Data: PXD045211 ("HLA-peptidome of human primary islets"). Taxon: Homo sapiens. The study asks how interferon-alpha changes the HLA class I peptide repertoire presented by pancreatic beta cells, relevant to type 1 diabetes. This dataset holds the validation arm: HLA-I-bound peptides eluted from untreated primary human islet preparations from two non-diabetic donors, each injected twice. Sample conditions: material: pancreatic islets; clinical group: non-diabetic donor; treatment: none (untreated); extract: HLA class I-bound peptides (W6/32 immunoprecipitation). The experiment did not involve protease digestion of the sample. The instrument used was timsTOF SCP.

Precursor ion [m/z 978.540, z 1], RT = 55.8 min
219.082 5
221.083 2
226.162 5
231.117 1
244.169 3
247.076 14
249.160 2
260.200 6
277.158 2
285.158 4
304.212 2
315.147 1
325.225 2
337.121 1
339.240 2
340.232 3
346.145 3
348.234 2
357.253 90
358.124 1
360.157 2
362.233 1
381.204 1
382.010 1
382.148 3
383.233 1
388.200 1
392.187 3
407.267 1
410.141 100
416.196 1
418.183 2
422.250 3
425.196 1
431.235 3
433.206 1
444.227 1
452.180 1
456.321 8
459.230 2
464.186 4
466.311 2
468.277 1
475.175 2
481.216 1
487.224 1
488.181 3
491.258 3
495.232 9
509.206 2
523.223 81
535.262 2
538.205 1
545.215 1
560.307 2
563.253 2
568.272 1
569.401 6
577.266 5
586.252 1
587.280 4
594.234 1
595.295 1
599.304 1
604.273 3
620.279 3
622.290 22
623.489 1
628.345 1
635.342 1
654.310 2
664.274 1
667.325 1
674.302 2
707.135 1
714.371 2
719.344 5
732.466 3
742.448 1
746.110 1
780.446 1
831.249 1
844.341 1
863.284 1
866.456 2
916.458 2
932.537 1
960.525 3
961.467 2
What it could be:
  DMYLVPKL (high)
Chemical formula: C46H75N9O12S
Monoisotopic mass: 977.5256 Da
Explained intensity: 74%
Backbone bonds with an ion: 5 of 7
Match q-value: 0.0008
Protein: DNA-directed RNA polymerase III subunit RPC3 (POLR3C, Q9BUI4)
Organism: Homo sapiens
Annotation: 219.082 -> a2 | 247.076 -> b2 | 249.160 -> int(YL-CO) | 260.200 -> y2 | 277.158 -> int(YL) | 325.225 -> int(VPK) | 339.240 -> y3-H2O | 357.253 -> y3 | 382.148 -> a3 | 410.141 -> b3 | 456.321 -> y4 | 495.232 -> a4 | 523.223 -> b4 | 569.401 -> y5 | 604.273 -> b5-H2O | 622.290 -> b5 | 719.344 -> b6 | 732.466 -> y6 | 960.525 -> p-H2O